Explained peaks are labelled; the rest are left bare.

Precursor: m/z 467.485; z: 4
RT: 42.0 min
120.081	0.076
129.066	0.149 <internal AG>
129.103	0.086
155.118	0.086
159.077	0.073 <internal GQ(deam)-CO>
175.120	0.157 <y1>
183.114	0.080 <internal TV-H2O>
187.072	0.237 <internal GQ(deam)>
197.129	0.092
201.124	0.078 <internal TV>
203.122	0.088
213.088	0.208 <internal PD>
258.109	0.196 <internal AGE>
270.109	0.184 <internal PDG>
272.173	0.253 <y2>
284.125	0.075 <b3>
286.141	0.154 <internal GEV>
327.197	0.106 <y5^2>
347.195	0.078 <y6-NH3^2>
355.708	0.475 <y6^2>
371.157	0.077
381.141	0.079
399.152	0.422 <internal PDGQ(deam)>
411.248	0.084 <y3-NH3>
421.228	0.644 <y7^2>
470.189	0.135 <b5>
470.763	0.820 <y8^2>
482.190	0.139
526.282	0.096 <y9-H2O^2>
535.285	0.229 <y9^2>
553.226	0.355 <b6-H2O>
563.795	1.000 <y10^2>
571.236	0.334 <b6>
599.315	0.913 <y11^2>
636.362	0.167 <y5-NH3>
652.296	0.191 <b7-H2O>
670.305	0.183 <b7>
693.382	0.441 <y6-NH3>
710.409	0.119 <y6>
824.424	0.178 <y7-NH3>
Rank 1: APDGQ(deam)TVAGEVMGPQRPR
Estimated confidence: highly likely, 95%
Modifications: deamidation on Q5
Elemental formula: C77H127N25O27S
Intensity explained: 92%
Backbone bonds with an ion: 12 of 17
Protein's organism: Homo sapiens
Observed mass: 1865.911 Da
Stretches of unproven order: A1-D3, G4-Q5, P14-R16

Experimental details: The origin of the sample is Homo sapiens. The sample was digested using trypsin. Ion dissociation was performed by HCD.